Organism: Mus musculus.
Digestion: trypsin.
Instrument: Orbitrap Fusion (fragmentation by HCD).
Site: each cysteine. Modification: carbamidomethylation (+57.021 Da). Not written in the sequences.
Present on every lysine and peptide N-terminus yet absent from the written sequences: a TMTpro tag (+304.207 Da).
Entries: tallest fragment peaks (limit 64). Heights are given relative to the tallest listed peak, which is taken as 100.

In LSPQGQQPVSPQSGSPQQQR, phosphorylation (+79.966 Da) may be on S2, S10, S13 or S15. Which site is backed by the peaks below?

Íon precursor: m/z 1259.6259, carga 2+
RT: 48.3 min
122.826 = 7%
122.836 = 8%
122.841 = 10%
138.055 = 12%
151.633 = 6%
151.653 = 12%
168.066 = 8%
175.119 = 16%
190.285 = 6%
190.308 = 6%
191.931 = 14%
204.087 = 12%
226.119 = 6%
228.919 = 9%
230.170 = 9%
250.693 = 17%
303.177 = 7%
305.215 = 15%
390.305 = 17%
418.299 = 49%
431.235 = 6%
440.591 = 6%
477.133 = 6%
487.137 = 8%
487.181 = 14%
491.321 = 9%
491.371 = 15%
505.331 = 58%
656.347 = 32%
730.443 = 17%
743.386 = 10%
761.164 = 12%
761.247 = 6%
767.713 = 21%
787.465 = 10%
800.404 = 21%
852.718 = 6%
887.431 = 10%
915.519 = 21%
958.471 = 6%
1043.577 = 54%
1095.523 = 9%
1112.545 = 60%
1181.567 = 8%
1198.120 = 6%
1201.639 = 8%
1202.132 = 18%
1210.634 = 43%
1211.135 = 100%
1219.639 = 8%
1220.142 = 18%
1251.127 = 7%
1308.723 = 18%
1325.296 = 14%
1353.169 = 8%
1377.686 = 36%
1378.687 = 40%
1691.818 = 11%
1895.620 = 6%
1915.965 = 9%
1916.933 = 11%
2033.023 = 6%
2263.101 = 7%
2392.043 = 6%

Fits S10, not S13: y8 at 887.431 and y10 at 1112.545. Looking at y6 at 743.386, y7 at 800.404 and y10 at 1112.545, the match is with S10, not with S15. The site that agrees with b2 at 505.331, b6 at 915.519 and b7 at 1043.577 is S10 and not S2. It sits on S10: LSPQGQQPVS(ph)PQSGSPQQQR.

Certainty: 99%
What each peak is:
* 1211.135 = precursor-H3PO4++ iso1
* 1112.545 = y10
* 505.331 = b2
* 1043.577 = b7
* 418.299 = b1
* 1210.634 = precursor-H3PO4++
* 1378.687 = y13-H3PO4 iso1
* 1377.686 = y13-H3PO4
* 656.347 = y5
* 915.519 = b6
* 800.404 = y7
* 1308.723 = b10-H3PO4
* 390.305 = a1
* 730.443 = b4
* 175.119 = y1
* 305.215 = cleaved tag
* 787.465 = b5
* 743.386 = y6
* 887.431 = y8
* 1095.523 = y10-NH3
* 1181.567 = y11-H3PO4
* 303.177 = y2
* 431.235 = y3
* 226.119 = int(PQ)
* 958.471 = y18-H3PO4++